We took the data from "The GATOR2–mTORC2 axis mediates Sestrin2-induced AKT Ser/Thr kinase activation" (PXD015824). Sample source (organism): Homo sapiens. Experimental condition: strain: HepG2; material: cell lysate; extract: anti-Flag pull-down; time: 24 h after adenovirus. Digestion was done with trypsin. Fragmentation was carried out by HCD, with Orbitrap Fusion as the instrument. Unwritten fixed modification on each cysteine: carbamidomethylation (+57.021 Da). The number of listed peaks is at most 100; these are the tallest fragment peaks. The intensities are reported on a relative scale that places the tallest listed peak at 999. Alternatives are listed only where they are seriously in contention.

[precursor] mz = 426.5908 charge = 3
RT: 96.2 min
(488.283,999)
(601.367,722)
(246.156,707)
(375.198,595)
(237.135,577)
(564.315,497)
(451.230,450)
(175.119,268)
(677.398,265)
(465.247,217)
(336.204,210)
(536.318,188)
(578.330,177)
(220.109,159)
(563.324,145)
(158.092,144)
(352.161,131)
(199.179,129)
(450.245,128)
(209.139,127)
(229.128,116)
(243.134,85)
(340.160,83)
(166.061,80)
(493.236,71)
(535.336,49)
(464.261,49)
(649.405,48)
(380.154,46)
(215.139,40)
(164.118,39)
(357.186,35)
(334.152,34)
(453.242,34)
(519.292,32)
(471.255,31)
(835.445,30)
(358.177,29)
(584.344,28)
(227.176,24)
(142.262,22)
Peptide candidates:
1) VHVN[+0.9840]LLLIEAR 0.50
2) VHVN[+0.9840]LLLLEAR 0.50
Measured neutral mass: 1276.751 Da
Assignments (best match): y1-17 158.092 | y1 175.119 | internal LL-28 199.179 | a2 209.139 | internal IE-28 215.139 | internal LL 227.176 | y2-17 229.128 | b2 237.135 | internal IE 243.134 | y2 246.156 | b3 336.204 | internal HVN[+0.9840] 352.161 | y3-18 357.186 | y3 375.198 | b4 451.230 | internal HVN[+0.9840]L 465.247 | y4-17 471.255 | y4 488.283 | a5 536.318 | b5 564.315 | y5-17 584.344 | y5 601.367 | a6 649.405 | b6 677.398